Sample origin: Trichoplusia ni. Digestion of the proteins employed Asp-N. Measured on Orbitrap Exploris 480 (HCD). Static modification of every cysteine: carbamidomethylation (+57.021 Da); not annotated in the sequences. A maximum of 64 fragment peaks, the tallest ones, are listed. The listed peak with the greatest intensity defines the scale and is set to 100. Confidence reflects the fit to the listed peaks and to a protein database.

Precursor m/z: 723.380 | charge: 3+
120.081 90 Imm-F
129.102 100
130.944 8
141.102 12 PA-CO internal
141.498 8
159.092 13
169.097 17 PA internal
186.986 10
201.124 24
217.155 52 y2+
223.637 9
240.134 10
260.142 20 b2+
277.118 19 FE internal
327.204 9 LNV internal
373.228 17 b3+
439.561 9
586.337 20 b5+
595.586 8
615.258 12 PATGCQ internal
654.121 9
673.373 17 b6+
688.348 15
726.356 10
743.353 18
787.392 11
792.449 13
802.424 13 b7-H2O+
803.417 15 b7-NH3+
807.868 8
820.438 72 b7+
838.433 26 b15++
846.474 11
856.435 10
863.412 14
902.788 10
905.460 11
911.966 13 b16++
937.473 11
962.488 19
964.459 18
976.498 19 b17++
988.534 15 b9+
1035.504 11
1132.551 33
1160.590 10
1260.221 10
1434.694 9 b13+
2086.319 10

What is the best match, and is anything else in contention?
- MKLNVSFPATGCQKLFEVV (near certain)

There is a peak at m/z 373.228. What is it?
What appears at m/z 373.228 is b3+, namely the first 3 residues (MKL), charge 1+.

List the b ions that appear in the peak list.
b2, b3, b5, b6, b7, b9, b13, b15, b16 and b17.

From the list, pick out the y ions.
y2.

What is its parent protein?
40S ribosomal protein S6 (LOC113503306, A0A7E5WJQ8), residues 1 to 19.